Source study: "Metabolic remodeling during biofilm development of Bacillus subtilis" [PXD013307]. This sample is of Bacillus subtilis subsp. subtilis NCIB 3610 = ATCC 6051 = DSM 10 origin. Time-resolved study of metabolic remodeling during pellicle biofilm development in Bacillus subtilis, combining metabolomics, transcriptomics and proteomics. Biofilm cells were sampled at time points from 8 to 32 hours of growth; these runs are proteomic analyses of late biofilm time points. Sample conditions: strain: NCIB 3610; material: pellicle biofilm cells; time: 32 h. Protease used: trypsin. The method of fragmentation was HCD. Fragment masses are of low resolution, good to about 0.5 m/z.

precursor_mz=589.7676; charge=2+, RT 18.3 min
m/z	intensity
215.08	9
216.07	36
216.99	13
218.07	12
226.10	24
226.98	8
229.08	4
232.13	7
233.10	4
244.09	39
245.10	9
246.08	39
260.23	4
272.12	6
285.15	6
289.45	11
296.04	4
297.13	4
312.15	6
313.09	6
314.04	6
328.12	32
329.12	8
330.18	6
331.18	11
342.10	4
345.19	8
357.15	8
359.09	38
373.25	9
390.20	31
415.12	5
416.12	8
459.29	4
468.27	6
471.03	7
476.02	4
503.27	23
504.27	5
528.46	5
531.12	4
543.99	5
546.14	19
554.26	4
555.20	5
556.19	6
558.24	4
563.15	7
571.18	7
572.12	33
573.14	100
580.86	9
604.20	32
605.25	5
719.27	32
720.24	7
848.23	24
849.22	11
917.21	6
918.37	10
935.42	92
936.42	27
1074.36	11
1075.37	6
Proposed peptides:
- NESEDTLTNR (99%)
Molecular formula: C45H75N15O22; Calculated monoisotopic mass: 1177.5211 Da; Bond coverage: 6 of 9; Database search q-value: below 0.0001; Source protein: Catalase X (katX, P94377); Position in protein: 29-38; Protein's organism: Bacillus subtilis; Observed mass: 1177.521 Da
Labelled peaks:
a2 216.07
b2-H2O 226.10
b2 244.09
y2-NH3 272.12
b3-H2O 313.09
b3-NH3 314.04
b3 331.18
y3-NH3 373.25
y3 390.20
y8++ 468.27
y4 503.27
y4 isotope 504.27
b5-NH3 558.24
p-H2O++ 580.86
y5 604.20
y5 isotope 605.25
y6 719.27
y6 isotope 720.24
y7 848.23
y7 isotope 849.22
y8-NH3 918.37
y8 935.42
y8 isotope 936.42